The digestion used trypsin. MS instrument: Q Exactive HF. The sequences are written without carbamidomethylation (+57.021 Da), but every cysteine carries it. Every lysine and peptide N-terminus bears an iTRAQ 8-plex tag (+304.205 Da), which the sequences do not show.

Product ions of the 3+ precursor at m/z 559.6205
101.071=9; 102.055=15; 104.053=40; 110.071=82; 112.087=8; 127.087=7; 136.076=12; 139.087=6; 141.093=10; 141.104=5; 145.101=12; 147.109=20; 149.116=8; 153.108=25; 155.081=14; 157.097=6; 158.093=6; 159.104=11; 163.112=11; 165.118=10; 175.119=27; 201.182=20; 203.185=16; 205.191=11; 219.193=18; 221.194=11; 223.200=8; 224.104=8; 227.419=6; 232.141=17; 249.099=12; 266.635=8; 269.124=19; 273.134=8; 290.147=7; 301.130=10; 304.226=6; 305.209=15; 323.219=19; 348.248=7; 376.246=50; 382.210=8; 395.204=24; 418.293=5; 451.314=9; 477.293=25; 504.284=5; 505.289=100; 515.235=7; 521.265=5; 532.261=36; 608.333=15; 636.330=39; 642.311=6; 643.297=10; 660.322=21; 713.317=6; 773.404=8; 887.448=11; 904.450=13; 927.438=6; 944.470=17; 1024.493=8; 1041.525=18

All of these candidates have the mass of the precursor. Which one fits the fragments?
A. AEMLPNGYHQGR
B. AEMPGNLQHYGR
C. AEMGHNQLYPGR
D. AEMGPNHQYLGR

B fits best. Ion types: b and y; matched: 8 for A, 15 for B, 8 for C and 10 for D.

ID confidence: 0.99
Fragment matches: 101.071 = immonium Q; 102.055 = immonium E; 104.053 = immonium M; 110.071 = immonium H; 112.087 = immonium R-NH3; 127.087 = PG-CO internal; 136.076 = immonium Y; 155.081 = PG internal; 158.093 = y1-NH3; 175.119 = y1; 232.141 = y2; 266.635 = y4++; 269.124 = PGN internal; 273.134 = HY-CO internal; 301.130 = HY internal; 376.246 = b1; 382.210 = PGNL internal; 395.204 = y3; 477.293 = a2; 505.289 = b2; 515.235 = y4-NH3; 521.265 = y9++; 532.261 = y4; 608.333 = a3; 636.330 = b3; 643.297 = y5-NH3; 660.322 = y5; 773.404 = y6; 887.448 = y7; 904.450 = b6; 927.438 = y8-NH3; 944.470 = y8; 1024.493 = y9-NH3; 1041.525 = y9